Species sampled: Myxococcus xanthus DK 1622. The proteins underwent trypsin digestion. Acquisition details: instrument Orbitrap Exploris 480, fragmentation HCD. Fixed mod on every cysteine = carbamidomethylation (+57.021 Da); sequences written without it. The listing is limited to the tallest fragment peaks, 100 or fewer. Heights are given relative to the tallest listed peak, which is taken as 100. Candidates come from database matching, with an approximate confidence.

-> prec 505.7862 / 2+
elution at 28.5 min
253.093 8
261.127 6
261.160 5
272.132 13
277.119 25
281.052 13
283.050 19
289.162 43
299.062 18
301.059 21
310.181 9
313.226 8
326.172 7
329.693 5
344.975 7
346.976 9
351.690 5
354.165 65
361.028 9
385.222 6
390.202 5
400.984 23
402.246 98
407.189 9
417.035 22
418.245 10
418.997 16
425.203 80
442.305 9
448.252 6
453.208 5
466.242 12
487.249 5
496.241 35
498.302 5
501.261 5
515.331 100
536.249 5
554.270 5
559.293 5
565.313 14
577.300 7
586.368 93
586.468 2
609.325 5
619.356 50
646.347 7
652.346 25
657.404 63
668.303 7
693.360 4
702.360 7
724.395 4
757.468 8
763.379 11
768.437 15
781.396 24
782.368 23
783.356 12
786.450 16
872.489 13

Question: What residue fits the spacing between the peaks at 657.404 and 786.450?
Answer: Gap: 129.046 | Match: glutamate (E) | Residue mass: 129.043

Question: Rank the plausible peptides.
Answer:
  (pyro)-QIEAALINR [99%]

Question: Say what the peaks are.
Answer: 289.162: y2, 402.246: y3, 515.331: y4, 586.368: y5, 657.404: y6, 786.450: y7, 354.165: b3, 425.203: b4, 496.241: b5, 609.325: b6, 385.222: y3-17, 498.302: y4-17, 768.437: y7-18, 407.189: b4-18, 326.172: a3

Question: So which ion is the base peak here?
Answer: Ion y4 is the peak at m/z 515.331: the last 4 residues (LINR), charge 1+.

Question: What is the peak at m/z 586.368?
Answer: The peak at m/z 586.368 is the ion y5, which here means the last 5 residues (ALINR), charge 1+.

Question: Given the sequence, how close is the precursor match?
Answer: The error is +2.2 ppm relative to the theoretical m/z of 505.7851.